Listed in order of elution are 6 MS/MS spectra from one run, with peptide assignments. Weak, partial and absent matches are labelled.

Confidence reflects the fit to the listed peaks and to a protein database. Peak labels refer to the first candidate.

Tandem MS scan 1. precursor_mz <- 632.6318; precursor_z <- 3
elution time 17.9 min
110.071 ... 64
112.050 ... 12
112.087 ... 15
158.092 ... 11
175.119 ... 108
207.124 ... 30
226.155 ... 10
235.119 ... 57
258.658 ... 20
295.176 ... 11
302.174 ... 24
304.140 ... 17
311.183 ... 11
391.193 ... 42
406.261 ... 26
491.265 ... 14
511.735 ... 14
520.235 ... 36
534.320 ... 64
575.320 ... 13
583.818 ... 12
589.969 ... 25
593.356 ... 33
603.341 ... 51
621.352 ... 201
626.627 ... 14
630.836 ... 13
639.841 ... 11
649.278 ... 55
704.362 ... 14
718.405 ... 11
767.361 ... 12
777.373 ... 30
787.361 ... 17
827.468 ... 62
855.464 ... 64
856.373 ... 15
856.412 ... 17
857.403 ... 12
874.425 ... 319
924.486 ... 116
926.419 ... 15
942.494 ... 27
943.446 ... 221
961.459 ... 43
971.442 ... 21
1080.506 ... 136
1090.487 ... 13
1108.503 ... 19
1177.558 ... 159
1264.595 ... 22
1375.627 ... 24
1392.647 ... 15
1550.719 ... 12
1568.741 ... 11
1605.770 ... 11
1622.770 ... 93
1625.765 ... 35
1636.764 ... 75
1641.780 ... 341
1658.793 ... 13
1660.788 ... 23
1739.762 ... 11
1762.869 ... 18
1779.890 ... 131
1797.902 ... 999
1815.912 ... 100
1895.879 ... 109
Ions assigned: 175.119 y1, 258.658 y4²⁺, 603.341 y5, 302.174 y5²⁺, 926.419 y7, 1080.506 y9, 534.320 b2, 158.092 y1-NH3, 1264.595 y11-H3PO4, 718.405 b4-H3PO4, 626.627 precursor-H2O³⁺, 1895.879 precursor, 112.087 imm(R-NH3)
Best match: [+304.2071]-QTTT[+79.9663]PGS[+79.9663]RSRNAR
ID confidence: low
Other possibilities: [+304.2071]-QTTT[+79.9663]PGSRS[+79.9663]RNAR, very low; [+304.2071]-QTT[+79.9663]TPGS[+79.9663]RSRNAR, very low
The doubt is over which residue is modified.
Precursor neutral mass: 1894.874 Da

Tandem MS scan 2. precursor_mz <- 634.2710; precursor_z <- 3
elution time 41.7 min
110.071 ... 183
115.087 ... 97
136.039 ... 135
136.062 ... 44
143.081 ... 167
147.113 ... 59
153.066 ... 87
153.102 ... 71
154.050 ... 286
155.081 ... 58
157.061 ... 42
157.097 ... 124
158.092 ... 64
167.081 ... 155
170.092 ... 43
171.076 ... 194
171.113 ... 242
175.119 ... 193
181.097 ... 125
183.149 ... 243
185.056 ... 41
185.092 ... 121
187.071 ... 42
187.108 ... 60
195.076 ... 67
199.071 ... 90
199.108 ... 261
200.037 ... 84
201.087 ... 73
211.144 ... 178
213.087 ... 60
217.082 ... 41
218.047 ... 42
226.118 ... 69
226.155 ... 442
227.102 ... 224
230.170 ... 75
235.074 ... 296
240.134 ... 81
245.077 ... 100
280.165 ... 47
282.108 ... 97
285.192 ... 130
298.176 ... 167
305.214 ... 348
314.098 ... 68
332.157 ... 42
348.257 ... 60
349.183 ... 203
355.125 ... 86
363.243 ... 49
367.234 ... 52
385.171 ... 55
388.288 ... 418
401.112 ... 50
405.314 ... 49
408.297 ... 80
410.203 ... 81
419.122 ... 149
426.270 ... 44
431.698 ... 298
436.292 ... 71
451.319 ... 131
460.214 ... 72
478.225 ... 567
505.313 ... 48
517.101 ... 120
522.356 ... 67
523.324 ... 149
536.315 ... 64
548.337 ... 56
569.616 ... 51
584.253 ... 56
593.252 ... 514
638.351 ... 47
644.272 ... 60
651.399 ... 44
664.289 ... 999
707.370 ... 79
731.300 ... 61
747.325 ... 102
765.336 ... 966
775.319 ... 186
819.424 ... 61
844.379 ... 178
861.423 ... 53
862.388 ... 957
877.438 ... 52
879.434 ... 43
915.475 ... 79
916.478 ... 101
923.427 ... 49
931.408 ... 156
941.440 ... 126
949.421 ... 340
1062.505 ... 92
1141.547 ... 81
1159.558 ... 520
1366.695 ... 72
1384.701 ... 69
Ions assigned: -
Best match: unknown
Precursor neutral mass: 1899.791 Da

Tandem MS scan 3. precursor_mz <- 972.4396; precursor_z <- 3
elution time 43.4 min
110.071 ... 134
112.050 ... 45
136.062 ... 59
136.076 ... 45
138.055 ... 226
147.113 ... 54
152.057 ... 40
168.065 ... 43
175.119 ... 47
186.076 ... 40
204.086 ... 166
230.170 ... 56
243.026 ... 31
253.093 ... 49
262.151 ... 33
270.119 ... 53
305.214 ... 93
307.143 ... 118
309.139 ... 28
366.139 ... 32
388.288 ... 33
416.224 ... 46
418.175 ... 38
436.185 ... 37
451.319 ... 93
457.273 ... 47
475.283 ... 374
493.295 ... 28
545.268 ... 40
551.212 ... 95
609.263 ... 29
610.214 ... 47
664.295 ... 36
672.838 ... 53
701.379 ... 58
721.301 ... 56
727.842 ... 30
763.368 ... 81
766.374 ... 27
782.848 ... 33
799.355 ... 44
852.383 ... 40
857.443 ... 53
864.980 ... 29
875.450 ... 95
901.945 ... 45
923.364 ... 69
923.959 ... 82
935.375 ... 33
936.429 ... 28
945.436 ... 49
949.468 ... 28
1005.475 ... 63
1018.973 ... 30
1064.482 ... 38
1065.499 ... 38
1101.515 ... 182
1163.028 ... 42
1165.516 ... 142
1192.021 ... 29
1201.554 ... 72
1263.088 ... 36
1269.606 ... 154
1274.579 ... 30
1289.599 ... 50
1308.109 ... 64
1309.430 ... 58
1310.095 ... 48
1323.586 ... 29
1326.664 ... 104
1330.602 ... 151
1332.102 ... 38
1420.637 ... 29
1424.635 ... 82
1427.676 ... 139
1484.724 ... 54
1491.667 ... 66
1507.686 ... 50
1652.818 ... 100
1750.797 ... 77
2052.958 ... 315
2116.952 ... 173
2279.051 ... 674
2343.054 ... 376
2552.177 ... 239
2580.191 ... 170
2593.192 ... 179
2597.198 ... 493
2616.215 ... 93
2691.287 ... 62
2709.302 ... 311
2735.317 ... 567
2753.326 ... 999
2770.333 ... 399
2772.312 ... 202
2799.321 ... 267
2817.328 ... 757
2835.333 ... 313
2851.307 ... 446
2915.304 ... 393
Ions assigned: 175.119 y1, 262.151 y2, 609.263 y5, 1165.516 y11, 1420.637 y14, 1491.667 y15, 2116.952 y20, 2343.054 y22, 799.355 b4, 1424.635 b9, 1750.797 b13, 416.224 y4-CH4SO, 1101.515 y11-CH4SO, 1269.606 y13-CH4SO, 1427.676 y15-CH4SO, 2052.958 y20-CH4SO, 2279.051 y22-CH4SO, 1163.028 y22-H2O²⁺, 475.283 b2-H3PO4, 701.379 b4-H3PO4, 1326.664 b9-H3PO4, 1484.724 b11-H3PO4, 782.848 b11-H2O²⁺, 1652.818 b13-H3PO4, 545.268 a2, 2915.304 precursor, 305.214 whole tag
Best match: [+304.2071]-TS[+79.9663]PEPQREDASPAPGTTAEEAM[+15.9949]SR
ID confidence: high
Bond coverage: 8 of 23 | Precursor neutral mass: 2914.297 Da

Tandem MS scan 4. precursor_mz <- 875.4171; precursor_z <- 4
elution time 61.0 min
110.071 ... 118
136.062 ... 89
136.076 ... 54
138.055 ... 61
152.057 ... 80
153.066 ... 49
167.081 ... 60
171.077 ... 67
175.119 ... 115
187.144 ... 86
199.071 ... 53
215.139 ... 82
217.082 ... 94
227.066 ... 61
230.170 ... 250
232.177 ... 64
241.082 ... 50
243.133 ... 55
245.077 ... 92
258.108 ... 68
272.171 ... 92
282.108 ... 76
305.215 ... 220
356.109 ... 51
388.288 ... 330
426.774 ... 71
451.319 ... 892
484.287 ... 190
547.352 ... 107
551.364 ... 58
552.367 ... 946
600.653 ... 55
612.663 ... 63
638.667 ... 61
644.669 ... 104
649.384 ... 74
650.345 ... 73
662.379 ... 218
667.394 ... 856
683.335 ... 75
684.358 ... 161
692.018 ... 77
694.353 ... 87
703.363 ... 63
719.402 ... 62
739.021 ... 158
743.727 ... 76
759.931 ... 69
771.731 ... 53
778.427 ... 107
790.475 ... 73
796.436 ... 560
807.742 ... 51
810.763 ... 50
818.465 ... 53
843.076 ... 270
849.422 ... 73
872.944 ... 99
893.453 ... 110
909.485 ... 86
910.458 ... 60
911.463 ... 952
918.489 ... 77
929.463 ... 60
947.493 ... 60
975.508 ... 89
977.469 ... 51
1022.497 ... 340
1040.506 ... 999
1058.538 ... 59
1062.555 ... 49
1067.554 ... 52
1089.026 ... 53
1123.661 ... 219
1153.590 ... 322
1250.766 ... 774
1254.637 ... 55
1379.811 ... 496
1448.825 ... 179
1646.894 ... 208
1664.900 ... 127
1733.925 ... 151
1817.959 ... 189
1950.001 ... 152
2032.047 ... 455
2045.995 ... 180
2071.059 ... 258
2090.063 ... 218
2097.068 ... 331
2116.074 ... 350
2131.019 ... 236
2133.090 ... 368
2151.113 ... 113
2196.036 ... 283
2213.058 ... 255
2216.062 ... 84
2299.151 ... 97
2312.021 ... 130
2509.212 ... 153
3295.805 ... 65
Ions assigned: -
Best match: unidentified
Precursor neutral mass: 3497.639 Da

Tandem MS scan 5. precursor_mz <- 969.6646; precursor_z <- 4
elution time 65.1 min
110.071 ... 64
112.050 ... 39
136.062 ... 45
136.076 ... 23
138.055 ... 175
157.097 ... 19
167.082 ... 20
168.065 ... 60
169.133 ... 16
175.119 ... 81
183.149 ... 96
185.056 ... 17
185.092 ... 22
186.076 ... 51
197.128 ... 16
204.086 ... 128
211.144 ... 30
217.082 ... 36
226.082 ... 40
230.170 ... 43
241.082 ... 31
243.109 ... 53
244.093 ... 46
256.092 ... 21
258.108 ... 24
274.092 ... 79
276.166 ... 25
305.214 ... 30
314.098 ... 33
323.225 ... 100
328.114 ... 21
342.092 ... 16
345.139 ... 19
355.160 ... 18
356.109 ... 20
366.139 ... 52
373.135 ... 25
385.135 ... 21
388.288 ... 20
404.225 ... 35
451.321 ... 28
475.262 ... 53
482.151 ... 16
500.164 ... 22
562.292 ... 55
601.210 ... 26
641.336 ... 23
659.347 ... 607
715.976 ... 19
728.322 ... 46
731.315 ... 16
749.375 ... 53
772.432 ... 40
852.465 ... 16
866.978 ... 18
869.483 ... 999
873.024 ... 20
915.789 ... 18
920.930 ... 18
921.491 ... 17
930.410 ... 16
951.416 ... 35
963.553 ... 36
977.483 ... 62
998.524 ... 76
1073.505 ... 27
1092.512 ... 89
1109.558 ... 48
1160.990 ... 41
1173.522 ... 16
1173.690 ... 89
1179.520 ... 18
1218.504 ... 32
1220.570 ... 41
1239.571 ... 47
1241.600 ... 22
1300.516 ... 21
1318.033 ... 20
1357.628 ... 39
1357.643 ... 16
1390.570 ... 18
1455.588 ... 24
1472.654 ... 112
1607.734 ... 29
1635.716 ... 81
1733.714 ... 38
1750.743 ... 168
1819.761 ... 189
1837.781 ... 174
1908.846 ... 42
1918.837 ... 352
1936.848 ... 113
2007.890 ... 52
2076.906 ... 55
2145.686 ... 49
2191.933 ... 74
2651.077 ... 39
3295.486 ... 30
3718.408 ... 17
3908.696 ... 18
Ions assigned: 175.119 y1, 276.166 y2, 404.225 y4, 475.262 y5, 562.292 y6, 659.347 y7, 772.432 y8, 869.483 y9, 998.524 y10, 1241.600 y12, 749.375 b4, 977.483 b6, 1092.512 b7, 1220.570 b8, 1357.628 b9, 1472.654 b10, 1635.716 b11, 1750.743 b12, 1837.781 b13, 1936.848 b14, 2007.890 b15, 641.336 y7-H2O, 1109.558 y11-NH3, 728.322 b10-NH3²⁺, 1733.714 b12-NH3, 1819.761 b13-H2O, 1918.837 b14-H2O, 2076.906 b16-H3PO4, 2191.933 b17-H3PO4, 1160.990 b18-H3PO4²⁺, 1218.504 b19-H3PO4²⁺, 1390.570 b22-H3PO4²⁺, 1908.846 a14, 157.097 int(PS-CO), 167.082 int(PS-H2O), 183.149 int(PL-CO), 185.092 int(PS), 211.144 int(PL), 217.082 int(DT), 244.093 int(DQ), 258.108 int(QE), 345.139 int(TDQ), 355.160 int(QEP), 373.135 int(DQE), 110.071 imm(H), 136.076 imm(Y), 305.214 whole tag
Best match: [+304.2071]-NQSDLDDQHDYDSVAS[+79.9663]DEDTDQEPLPSAGATR
ID confidence: very high
Bond coverage: 21 of 31 | Organism: Rattus norvegicus | Precursor neutral mass: 3874.629 Da

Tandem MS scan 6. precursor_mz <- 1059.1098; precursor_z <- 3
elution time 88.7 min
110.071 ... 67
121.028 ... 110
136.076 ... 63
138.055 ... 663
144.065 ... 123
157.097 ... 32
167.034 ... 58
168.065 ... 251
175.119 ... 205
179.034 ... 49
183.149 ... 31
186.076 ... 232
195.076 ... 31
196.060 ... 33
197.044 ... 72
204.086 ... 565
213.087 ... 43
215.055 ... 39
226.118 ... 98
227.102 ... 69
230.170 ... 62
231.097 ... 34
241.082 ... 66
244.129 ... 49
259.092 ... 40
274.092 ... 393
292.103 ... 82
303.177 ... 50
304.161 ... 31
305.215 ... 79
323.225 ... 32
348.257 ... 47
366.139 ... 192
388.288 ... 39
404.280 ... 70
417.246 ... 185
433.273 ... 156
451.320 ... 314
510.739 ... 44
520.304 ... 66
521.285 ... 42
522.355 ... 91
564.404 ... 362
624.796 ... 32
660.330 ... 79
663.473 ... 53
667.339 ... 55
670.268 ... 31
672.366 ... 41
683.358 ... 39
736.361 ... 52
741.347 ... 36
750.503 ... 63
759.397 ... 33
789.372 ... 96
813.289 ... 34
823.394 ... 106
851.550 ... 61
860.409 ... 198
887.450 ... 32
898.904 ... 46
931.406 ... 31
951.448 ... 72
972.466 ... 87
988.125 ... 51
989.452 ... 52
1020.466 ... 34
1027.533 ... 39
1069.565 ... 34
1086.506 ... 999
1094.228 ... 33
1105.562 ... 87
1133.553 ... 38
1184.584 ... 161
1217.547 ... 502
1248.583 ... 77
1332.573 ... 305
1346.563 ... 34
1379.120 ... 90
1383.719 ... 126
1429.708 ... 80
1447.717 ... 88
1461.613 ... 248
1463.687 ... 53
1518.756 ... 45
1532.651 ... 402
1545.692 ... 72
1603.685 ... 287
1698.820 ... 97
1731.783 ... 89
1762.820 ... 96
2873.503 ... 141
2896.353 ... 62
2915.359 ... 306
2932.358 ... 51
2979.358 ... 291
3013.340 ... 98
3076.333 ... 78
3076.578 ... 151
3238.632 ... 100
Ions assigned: -
Best match: no peptide assigned
Precursor neutral mass: 3174.308 Da

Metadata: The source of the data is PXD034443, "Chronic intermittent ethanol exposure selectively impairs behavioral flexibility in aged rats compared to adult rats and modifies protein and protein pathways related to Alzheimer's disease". Sample source (organism): Rattus norvegicus. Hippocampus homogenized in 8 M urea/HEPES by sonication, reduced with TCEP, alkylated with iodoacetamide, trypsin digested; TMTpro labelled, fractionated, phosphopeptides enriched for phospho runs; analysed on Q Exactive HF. Sample conditions: material: hippocampus; time: young adult (8 weeks old at start); extract: phosphopeptide enrichment; tmt mix: ethanol gavage and water gavage rats; fraction: 3. The protease here was trypsin. Acquisition instrument: Q Exactive HF.